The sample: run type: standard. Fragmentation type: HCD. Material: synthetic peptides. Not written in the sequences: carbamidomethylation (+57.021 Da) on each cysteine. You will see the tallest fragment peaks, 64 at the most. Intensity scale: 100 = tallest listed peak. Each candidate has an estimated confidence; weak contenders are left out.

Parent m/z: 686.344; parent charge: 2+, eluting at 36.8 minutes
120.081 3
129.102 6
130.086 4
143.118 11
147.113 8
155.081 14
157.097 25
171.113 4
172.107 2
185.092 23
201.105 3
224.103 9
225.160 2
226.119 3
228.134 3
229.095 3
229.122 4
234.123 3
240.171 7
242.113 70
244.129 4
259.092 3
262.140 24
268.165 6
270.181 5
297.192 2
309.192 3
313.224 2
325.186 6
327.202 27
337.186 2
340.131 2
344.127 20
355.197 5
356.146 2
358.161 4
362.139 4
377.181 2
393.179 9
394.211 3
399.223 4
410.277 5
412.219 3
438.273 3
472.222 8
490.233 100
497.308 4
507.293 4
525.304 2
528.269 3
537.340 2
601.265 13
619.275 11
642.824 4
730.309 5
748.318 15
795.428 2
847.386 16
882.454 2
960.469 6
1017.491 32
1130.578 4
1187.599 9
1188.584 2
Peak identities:
y1 +K 147.11
y2 +D 262.14
y3 +M 393.18
y4 +P 490.23
y5 +E 619.28
y6 +E 748.32
y7 +V 847.39
y8 +L 960.47
y9 +G 1017.49
y10 +I 1130.58
y11 +G 1187.60
y12++ +P 642.82
b2 +SP 185.09
b3 +G 242.11
b4 +I 355.20
b5 +G 412.22
b6 +L 525.30
b9 +VEE 882.45
y1-H2O 129.10
y1-NH3 130.09
y2-H2O 244.13
y4-H2O 472.22
y5-H2O 601.27
y6-H2O 730.31
b3-H2O 224.10
b4-H2O 337.19
b5-H2O 394.21
b6-H2O 507.29
a2 157.10
a4 327.20
a6 497.31
internal-GI-CO 143.12
internal-PG 155.08
internal-GI 171.11
internal-GIG 228.13
internal-EE 259.09
internal-PGI 268.17
internal-GLV 270.18
internal-PGIG 325.19
internal-PMD 344.13
internal-EEP 356.15
internal-VEE 358.16
internal-GLVE 399.22
internal-PGIGL 438.27
internal-PGIGLV 537.34
Proposed peptides:
* SPGIGLVEEPMDK [confident, 99%]
Mods: none | Calculated mass: 1370.6752 Da | Explained intensity: 90% | Bond coverage: 12 of 12 | Precursor neutral mass: 1370.673 Da